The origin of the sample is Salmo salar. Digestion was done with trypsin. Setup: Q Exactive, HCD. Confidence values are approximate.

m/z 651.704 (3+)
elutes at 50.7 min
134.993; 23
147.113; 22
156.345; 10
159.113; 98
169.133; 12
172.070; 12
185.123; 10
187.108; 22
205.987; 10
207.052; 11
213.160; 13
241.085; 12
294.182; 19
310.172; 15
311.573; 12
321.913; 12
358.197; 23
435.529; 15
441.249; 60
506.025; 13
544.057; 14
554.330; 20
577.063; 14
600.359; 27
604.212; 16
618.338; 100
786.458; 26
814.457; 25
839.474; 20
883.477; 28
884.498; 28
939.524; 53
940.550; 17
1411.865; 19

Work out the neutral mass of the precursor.
By the relation M = (m/z − 1.00728) × 3, M is 1952.090 Da.

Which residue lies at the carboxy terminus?
K, lysine.

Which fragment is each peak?
y_1 147.11
a_2 159.11
int(GN) 172.07
b_2 187.11
y_2 294.18
b_6 2+ 358.20
y_3 441.25
y_4 554.33
b_5 618.34
a_7 786.46
b_7 814.46
b_8-H2O 883.48
y_8 939.52

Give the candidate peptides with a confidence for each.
{"SVFRQPVSLTGNLLFFK": "confident"}

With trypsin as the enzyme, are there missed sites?
1 (after R4).

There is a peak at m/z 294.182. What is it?
The signal at m/z 294.182 corresponds to y_2, namely the last 2 residues (FK), charge 1+.